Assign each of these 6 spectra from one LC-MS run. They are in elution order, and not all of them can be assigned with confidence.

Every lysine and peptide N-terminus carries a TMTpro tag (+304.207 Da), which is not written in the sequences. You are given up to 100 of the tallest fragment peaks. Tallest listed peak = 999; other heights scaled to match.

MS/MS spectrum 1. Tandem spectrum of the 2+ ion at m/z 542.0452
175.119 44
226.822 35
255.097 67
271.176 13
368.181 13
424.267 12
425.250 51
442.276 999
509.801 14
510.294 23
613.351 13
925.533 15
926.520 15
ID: no confident match

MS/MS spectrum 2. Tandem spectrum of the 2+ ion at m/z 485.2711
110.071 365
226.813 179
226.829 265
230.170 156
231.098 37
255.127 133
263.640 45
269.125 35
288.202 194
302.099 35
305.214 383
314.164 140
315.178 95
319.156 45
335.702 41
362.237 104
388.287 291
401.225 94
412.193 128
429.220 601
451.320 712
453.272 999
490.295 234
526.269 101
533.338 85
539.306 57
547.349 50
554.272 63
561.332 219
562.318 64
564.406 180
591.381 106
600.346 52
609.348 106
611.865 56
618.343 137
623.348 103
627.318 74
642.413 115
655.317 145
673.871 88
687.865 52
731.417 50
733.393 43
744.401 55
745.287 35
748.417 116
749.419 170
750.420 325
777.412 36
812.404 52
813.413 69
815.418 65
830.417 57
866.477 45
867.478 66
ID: no reliable match

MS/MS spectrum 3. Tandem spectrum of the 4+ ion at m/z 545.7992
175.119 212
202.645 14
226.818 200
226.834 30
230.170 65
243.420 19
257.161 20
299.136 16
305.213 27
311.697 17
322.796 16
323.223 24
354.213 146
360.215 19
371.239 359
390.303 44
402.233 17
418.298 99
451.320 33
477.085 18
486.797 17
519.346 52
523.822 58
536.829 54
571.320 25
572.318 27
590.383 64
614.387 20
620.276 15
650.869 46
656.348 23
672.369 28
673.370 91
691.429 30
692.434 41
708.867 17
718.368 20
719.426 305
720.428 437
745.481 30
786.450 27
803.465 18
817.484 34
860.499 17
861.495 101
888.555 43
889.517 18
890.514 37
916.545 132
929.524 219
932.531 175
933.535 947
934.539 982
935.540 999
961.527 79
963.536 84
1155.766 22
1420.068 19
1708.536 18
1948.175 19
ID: no peptide assigned
Some peaks fit a peptide that may have been co-isolated: LTAEPVR [z=2] - y1 175.12, y3 371.24, b2 519.35, y5 571.32, b3 590.38, y6 672.37, b4 719.43

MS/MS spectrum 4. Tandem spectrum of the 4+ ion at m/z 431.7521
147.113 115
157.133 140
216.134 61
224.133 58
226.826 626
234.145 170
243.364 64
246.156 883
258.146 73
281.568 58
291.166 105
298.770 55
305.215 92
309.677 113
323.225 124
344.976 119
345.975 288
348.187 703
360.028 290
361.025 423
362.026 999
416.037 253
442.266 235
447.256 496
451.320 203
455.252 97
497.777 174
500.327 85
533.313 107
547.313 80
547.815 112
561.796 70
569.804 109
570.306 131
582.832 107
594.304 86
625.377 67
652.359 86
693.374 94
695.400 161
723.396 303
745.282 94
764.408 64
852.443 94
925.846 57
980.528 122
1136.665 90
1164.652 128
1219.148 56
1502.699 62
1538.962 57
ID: unidentified

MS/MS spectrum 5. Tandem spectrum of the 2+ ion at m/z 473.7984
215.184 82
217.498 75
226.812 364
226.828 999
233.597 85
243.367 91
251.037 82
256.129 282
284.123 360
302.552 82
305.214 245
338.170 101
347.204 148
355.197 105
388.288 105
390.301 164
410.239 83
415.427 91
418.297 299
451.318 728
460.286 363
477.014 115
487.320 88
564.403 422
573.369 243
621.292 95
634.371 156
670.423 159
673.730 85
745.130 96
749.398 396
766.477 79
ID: unidentified

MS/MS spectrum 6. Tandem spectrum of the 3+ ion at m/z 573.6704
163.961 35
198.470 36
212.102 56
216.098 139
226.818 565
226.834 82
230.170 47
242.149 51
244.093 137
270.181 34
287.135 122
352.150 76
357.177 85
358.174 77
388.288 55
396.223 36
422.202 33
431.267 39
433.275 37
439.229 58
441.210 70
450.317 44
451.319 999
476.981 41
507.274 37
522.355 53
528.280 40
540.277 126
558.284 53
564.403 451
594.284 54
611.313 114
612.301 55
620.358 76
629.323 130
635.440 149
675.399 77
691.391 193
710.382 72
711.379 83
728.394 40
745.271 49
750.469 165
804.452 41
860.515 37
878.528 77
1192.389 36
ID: no confident match

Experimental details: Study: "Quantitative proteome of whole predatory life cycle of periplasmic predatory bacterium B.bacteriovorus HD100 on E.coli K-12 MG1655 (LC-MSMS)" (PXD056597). Sample organism: Bdellovibrio bacteriovorus HD100. The enzyme used for digestion was trypsin. The mass spectrometer was Orbitrap Fusion Lumos.